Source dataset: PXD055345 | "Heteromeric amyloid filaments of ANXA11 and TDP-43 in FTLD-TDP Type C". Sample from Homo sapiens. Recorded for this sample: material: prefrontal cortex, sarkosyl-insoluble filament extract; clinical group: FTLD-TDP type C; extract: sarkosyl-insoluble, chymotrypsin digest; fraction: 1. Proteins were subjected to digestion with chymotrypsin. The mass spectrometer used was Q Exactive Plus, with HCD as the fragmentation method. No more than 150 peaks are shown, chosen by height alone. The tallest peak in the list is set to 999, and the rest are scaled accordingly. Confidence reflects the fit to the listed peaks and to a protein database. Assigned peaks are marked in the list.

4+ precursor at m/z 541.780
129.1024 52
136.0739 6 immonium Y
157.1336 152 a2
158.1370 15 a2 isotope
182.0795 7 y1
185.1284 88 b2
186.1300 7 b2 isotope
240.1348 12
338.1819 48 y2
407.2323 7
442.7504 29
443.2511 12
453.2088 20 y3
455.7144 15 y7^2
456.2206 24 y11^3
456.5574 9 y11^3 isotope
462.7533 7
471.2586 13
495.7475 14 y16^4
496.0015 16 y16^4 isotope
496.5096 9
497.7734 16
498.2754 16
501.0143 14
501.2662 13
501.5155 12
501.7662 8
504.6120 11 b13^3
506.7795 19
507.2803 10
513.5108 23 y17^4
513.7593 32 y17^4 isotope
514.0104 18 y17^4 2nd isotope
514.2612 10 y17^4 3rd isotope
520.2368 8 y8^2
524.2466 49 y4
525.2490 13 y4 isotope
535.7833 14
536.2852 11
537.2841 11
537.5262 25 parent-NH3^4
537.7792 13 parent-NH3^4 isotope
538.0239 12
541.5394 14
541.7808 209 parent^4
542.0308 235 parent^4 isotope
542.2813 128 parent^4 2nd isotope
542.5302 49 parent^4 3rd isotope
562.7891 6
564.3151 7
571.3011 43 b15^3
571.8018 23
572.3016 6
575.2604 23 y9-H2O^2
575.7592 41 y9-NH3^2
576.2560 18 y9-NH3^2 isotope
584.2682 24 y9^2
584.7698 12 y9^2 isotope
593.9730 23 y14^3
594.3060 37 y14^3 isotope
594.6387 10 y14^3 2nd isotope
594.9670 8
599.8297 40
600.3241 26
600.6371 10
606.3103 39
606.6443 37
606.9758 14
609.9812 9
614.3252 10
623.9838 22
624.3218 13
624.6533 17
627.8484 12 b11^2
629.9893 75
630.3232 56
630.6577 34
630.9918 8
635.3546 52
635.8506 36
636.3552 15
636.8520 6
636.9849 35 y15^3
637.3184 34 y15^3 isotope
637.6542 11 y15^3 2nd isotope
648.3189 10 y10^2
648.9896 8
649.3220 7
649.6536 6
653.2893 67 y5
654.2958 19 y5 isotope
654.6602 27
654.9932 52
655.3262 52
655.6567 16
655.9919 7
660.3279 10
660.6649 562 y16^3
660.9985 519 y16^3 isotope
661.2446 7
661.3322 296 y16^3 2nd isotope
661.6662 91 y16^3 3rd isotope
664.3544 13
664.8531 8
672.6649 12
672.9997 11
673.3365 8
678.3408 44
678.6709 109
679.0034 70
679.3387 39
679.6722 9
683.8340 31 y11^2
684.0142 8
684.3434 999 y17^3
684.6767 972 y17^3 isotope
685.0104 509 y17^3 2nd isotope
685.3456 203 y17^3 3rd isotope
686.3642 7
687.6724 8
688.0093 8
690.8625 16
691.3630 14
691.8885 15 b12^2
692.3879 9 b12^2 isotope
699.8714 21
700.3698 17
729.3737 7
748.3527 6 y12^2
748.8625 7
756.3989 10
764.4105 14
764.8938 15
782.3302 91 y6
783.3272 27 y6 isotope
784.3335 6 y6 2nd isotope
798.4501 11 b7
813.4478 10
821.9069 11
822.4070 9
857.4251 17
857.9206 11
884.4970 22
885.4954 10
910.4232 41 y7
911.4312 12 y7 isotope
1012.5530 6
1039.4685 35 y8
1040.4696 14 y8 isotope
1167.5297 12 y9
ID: IAAERKEAKQEKEEADRY (prob. 99%)
Mods: none
Elemental formula: C91H150N28O33
Theoretical neutral mass: 2163.0920 Da
Matched intensity: 79%
Bonds covered: 16 of 17
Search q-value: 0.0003
From protein: Structural maintenance of chromosomes protein 1A (SMC1A, Q14683)
Protein positions: 192-209
Species: Homo sapiens
Residues whose order the peaks leave open: R5-K6